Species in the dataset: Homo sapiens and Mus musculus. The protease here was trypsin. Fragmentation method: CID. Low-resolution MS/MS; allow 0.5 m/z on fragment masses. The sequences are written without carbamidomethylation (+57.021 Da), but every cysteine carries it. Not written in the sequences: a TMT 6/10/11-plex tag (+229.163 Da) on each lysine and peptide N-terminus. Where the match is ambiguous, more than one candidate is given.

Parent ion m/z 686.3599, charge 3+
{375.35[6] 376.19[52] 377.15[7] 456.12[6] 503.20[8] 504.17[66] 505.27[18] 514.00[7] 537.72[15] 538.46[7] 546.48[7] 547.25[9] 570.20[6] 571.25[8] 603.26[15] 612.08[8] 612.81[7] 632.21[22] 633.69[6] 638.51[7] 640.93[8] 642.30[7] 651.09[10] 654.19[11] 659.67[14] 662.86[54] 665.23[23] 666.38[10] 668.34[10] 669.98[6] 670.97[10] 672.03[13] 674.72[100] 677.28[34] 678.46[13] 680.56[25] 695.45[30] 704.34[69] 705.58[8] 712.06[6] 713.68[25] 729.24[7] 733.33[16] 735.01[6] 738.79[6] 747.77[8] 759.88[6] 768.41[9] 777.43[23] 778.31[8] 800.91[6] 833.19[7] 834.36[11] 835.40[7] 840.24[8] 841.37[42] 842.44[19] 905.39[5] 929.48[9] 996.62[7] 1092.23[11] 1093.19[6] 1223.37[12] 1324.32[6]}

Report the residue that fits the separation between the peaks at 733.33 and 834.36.
A difference of 101.03 is observed; it matches threonine (T), residue mass 101.05.

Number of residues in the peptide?
A total of 14 residues.

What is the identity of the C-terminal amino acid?
Lysine (K).

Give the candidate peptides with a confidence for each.
DPTDALSYMTTQQK (confident)

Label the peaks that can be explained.
y1+ 376.19
y1+ isotope 377.15
b7-H2O++ 456.12
y2+ 504.17
y2+ isotope 505.27
b8-H2O++ 537.72
b8++ 547.25
b9-H2O++ 603.26
b9++ 612.08
y3+ 632.21
b10++ 662.86
y9++ 665.23
parent-H2O+++ 680.56
b11-H2O++ 704.34
b11++ 713.68
b5+ 729.24
y4+ 733.33
b12-H2O++ 768.41
b12++ 777.43
y5+ 834.36
y5+ isotope 835.40
b13++ 841.37
b7+ 929.48
b8+ 1092.23
b8+ isotope 1093.19
b9+ 1223.37
b10+ 1324.32